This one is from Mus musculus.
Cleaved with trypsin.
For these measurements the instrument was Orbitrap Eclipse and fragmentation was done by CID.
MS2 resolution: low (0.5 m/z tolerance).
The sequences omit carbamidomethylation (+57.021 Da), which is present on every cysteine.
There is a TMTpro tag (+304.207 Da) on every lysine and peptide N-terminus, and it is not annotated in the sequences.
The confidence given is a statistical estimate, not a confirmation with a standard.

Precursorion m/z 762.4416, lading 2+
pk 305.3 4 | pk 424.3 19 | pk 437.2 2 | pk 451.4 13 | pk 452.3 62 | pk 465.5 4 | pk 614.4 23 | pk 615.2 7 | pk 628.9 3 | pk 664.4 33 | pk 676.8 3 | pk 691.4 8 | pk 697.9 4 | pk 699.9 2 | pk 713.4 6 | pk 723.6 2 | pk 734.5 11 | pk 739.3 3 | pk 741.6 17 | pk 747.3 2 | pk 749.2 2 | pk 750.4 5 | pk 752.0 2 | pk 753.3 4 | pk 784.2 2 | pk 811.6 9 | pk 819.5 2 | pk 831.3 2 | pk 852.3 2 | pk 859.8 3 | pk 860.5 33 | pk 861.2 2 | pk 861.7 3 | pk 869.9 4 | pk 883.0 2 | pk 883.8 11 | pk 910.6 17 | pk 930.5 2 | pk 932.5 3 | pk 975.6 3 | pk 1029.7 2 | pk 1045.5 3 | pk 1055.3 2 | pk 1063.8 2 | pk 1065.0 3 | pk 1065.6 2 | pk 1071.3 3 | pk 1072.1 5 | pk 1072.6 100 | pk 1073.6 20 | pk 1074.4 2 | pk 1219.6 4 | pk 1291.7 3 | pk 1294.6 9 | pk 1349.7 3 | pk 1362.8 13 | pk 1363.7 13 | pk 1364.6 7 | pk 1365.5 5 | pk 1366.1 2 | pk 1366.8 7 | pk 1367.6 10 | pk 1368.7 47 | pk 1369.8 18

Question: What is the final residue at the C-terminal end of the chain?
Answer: Lysine, symbol K.

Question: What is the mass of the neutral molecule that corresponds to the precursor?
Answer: 1522.869 Da, from (m/z − 1.00728) × 2.

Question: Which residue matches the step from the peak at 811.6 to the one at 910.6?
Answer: Delta = 99.0; match: valine (V) (residue mass 99.1).

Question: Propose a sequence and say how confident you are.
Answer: FPDFVYK, near certain, 99%

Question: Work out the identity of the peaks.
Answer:
424.3: a1+
451.4: y1+
452.3: b1+
614.4: y2+
664.4: b3+
713.4: y3+
811.6: b4+
860.5: y4+
910.6: b5+
975.6: y5+
1072.6: y6+
1073.6: b6+

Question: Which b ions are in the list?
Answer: b1, b3, b4, b5 and b6.

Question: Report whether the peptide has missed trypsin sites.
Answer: Count: 0.

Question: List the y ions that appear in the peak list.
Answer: y1, y2, y3, y4, y5 and y6.

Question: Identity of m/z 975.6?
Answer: The ion y5+ accounts for m/z 975.6: the last 5 residues (DFVYK), charge 1+.